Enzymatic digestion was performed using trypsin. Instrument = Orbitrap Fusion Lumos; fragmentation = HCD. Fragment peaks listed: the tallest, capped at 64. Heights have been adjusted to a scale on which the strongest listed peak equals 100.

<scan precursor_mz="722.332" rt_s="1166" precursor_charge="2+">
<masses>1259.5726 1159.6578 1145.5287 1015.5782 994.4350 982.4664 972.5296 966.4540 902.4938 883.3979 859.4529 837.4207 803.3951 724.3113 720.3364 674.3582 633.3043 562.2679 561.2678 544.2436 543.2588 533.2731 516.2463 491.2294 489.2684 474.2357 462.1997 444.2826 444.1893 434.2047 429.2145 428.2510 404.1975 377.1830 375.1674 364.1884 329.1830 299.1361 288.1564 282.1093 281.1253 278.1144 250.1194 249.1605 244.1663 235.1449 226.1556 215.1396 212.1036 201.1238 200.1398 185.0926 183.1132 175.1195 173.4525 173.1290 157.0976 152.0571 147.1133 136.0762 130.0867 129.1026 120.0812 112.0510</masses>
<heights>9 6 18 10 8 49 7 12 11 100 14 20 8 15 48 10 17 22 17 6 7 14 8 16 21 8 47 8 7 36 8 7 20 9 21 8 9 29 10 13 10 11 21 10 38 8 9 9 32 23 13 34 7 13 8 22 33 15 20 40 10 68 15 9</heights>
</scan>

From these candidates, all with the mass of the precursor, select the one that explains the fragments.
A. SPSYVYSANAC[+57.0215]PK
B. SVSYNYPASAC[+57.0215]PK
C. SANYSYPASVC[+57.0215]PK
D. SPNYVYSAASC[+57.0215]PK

SPNYVYSAASC[+57.0215]PK, listed as D.

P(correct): 99%
Fragment matches: y1 147.1133, y2 244.1663, y3 404.1975, y4 491.2294, y5 562.2679, y6 633.3043, y7 720.3364, y8 883.3979, y9 982.4664, y10 1145.5287, y11 1259.5726, b2 185.0926, b3 299.1361, b4 462.1997, b5 561.2678, y1-H2O 129.1026, y1-NH3 130.0867, y2-H2O 226.1556, b3-H2O 281.1253, b3-NH3 282.1093, b4-H2O 444.1893, b5-H2O 543.2588, b5-NH3 544.2436, a2 157.0976, a4 434.2047, a5 533.2731, PN internal 212.1036, NY-CO internal 250.1194, NY internal 278.1144, PNY internal 375.1674, NYV internal 377.1830, PNYV internal 474.2357, Imm-Y 136.0762